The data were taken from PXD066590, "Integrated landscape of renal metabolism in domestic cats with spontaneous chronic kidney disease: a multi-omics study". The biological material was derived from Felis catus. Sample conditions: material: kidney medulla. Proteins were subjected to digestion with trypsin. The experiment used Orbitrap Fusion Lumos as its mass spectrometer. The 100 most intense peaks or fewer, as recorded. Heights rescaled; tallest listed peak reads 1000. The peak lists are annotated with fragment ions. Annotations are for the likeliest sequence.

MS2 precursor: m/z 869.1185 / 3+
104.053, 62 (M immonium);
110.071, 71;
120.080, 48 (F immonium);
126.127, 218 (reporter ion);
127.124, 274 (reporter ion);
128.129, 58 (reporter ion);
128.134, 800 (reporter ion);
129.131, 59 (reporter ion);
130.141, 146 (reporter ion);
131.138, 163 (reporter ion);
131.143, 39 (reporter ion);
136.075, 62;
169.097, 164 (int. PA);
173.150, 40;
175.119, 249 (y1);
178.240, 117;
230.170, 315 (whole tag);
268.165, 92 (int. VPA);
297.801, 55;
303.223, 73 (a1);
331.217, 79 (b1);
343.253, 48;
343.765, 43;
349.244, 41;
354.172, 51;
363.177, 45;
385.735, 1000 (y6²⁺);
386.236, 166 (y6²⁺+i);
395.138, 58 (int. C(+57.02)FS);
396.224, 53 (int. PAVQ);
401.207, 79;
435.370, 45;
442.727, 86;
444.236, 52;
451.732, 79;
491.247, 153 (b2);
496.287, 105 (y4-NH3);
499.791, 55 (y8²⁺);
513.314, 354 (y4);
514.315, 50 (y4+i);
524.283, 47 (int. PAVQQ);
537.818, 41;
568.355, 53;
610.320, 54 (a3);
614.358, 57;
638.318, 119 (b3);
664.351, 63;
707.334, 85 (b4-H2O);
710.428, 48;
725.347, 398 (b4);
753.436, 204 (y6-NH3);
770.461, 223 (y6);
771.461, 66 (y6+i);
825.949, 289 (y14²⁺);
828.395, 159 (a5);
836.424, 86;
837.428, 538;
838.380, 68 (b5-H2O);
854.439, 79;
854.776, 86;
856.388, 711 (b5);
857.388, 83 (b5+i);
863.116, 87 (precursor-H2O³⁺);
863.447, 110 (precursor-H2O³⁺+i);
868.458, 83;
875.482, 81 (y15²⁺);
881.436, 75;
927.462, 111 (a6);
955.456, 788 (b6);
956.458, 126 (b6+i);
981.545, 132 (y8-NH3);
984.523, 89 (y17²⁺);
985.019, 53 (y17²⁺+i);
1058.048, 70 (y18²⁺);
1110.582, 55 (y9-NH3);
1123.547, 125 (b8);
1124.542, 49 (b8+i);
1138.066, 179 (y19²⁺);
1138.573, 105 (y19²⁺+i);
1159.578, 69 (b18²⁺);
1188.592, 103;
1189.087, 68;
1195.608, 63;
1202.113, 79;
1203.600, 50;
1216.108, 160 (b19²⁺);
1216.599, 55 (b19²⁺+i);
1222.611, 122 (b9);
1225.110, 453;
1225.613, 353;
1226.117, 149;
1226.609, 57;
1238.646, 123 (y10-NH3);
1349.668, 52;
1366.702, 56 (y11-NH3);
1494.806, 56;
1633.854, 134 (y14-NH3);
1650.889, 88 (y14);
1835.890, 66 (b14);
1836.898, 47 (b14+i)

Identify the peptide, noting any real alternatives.
(+229.16)-TC(+57.02)FSMVPAVQQELDTRPQLR [near certain]

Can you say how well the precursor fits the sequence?
The error is -0.7 ppm relative to the theoretical m/z of 869.1191.

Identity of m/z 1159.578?
Peak m/z 1159.578 -> b18²⁺: the first 18 residues (TCFSMVPAVQQELDTRPQ), charge 2+.